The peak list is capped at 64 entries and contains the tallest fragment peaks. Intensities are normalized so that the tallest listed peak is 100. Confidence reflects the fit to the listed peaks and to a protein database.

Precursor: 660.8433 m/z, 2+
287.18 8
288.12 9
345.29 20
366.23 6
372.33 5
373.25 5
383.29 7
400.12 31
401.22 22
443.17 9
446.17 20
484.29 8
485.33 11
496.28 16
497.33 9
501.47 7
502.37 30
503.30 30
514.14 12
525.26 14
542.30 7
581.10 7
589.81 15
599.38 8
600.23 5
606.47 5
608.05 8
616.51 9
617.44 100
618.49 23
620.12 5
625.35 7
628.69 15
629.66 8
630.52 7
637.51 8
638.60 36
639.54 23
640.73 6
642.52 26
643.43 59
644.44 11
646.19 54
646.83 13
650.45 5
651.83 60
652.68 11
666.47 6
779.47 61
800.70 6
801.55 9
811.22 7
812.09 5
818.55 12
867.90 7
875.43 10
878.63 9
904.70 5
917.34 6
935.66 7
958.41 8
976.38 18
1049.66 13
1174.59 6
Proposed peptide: AAENGVLYGTPTK
ID confidence: secure
Other candidates: none
Mods: none
Precursor error: -0.1 ppm
Source protein: Glutamate-1-semialdehyde 2,1-aminomutase 2 (gsaB, P71084)
Taxon: Bacillus subtilis
Labelled peaks:
345.29  y3
443.17  b5
446.17  y4
485.33  y5-H2O
503.30  y5
525.26  b6-NH3 or y10^2
542.30  b6
589.81  y11^2
625.35  y12^2
637.51  b7-H2O
651.83  prec-H2O^2
666.47  y6
779.47  y7
801.55  b8-NH3
818.55  b8
875.43  b9
878.63  y8
935.66  y9
958.41  b10-H2O
976.38  b10
1049.66  y10
1174.59  b12

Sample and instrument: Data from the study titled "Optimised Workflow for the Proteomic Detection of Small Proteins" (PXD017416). organism=Bacillus subtilis subsp. subtilis str. 168. Cells sonicated; optional small-protein enrichment on 8.5 nm pore styrene-divinylbenzene resin; TCEP/iodoacetamide; digestion with trypsin, Lys-C or Arg-C (RapiGest in main experiment); C18 tips; nanoLC C18 20 cm; top20 CID on Orbitrap Elite or top10 HCD on Q Exactive. Recorded for this sample: strain: 168 trp+; material: cells; extract: Lys-C digest; method: LTQ Orbitrap Elite, CID. Digested with trypsin. Ion dissociation was performed by CID. Fragment masses are of low resolution, good to about 0.5 m/z.